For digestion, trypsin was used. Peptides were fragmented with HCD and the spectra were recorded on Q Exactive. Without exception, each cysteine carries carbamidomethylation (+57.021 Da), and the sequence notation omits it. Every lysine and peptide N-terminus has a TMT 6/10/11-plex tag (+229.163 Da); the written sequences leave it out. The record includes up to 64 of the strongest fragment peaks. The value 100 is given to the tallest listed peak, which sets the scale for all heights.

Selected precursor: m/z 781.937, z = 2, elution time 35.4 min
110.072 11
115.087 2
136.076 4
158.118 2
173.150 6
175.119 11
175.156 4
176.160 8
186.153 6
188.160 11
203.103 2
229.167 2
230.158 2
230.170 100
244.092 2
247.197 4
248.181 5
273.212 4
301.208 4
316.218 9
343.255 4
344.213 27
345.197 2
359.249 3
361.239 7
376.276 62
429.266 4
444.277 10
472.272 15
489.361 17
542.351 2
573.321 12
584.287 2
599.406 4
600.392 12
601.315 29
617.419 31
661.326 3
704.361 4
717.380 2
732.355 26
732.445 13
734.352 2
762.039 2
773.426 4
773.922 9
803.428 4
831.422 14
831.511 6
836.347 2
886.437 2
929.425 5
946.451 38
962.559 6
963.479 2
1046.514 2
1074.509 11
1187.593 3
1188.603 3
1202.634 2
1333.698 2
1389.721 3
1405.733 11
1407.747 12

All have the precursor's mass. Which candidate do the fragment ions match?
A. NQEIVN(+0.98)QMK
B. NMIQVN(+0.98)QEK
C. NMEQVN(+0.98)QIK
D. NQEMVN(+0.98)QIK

Option: D; peptide: NQEMVN(+0.98)QIK. Per candidate, the matched b and y ions number 6 for A, 3 for B, 11 for C and 14 for D.

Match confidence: confident
Peak identities:
230.170	cleaved tag
244.092	internal-N(+0.98)Q
316.218	a1
344.213	b1
359.249	y1-NH3
376.276	y1
444.277	a2
472.272	b2
489.361	y2
573.321	a3
584.287	b3-NH3
599.406	y3-H2O
600.392	y3-NH3
601.315	b3
617.419	y3
704.361	a4
732.355	b4
732.445	y4
773.426	p-NH3 2+
803.428	a5
831.422	b5
831.511	y5
929.425	b6-NH3
946.451	b6
962.559	y6
1046.514	a7
1074.509	b7
1187.593	b8
1188.603	b8 M+1
1202.634	y8-NH3